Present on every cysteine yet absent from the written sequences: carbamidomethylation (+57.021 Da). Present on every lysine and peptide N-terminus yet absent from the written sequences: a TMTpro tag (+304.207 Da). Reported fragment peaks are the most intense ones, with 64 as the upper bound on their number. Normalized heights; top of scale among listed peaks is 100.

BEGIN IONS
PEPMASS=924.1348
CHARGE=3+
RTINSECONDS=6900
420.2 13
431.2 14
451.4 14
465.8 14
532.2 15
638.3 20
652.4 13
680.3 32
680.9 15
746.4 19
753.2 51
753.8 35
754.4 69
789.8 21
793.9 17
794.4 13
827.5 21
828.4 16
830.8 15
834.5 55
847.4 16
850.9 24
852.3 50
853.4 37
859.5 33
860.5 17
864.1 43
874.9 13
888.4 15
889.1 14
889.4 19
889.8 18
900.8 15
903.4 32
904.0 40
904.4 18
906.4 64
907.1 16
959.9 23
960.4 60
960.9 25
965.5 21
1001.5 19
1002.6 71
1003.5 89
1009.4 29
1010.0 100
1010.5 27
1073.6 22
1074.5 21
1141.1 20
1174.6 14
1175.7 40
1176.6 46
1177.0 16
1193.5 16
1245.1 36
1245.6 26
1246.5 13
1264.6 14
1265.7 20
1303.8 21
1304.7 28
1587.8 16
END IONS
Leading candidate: AIDAAIAADEGGFADLLVDFAHTY (0.99)
Molecular formula: C120[13C]7H189N27[15N]2O40 | Calculated monoisotopic mass: 2769.3822 Da | Share of listed intensity explained: 37% | Bonds covered: 14 of 23 | Precursor neutral mass: 2769.383 Da | Termini: one end was not made by the enzyme | Residues the ladder does not order: A1-A5, D9-E10, F20-A21, T23-Y24
Annotated peaks: 1010.0 is b18^2+, 960.4 is b17^2+, 753.2 is y6, 852.3 is y7, 1176.6 is b21^2+, 904.0 is b16^2+, 1245.1 is b22^2+, 753.8 is b13^2+, 859.5 is b6, 680.3 is b12^2+, 1245.6 is b10, 965.5 is y8, 638.3 is y5, 1001.5 is b8, 746.4 is b5, 860.5 is b6 13C, 1193.5 is y10, 847.4 is b15^2+, 1264.6 is y11, 420.2 is y3

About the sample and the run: The material is from Streptomyces formicae. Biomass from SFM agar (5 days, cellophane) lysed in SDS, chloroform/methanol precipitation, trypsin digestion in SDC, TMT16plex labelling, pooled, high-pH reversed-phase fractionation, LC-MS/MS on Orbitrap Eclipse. The sample: material: whole-cell biomass; medium: SFM agar; time: 5 days growth. Proteolysis: trypsin. Note that the data were acquired on Orbitrap Eclipse with CID fragmentation. MS2 resolution: low (0.5 m/z tolerance).